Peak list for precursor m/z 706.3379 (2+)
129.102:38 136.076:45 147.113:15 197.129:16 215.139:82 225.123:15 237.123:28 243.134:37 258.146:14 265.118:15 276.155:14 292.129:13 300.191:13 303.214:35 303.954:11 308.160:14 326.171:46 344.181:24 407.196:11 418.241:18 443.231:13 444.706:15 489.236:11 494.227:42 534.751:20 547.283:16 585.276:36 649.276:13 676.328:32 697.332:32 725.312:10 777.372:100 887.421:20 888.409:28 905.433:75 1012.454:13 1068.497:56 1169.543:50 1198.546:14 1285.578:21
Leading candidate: ELTYQTEEDRK
How sure: near certain
Elemental formula: C59H94N16O24 | Calculated monoisotopic mass: 1410.6627 Da | Intensity explained: 84% | Observed mass: 1410.661 Da | Stretches of unproven order: E1-L2
Ion assignments:
129.102 38 y1-H2O
136.076 45 Y immonium
147.113 15 y1
197.129 16 unassigned
215.139 82 a2
225.123 15 b2-H2O
237.123 28 int(TY-CO)
243.134 37 b2
258.146 14 unassigned
265.118 15 int(TY)
276.155 14 unassigned
292.129 13 int(YQ)
300.191 13 unassigned
303.214 35 y2
303.954 11 unassigned
308.160 14 unassigned
326.171 46 b3-H2O
344.181 24 b3
407.196 11 unassigned
418.241 18 y3
443.231 13 unassigned
444.706 15 y7-NH3^2+
489.236 11 b4-H2O
494.227 42 int(TYQT)
534.751 20 y8^2+
547.283 16 y4
585.276 36 y9^2+
649.276 13 unassigned
676.328 32 y5
697.332 32 prec-H2O^2+
725.312 10 unassigned
777.372 100 y6
887.421 20 y7-H2O
888.409 28 y7-NH3
905.433 75 y7
1012.454 13 unassigned
1068.497 56 y8
1169.543 50 y9
1198.546 14 unassigned
1285.578 21 unassigned

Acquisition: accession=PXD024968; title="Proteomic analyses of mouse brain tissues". organism=Mus musculus. Digestion was done with trypsin. Note that the data were acquired on Q Exactive HF with HCD fragmentation.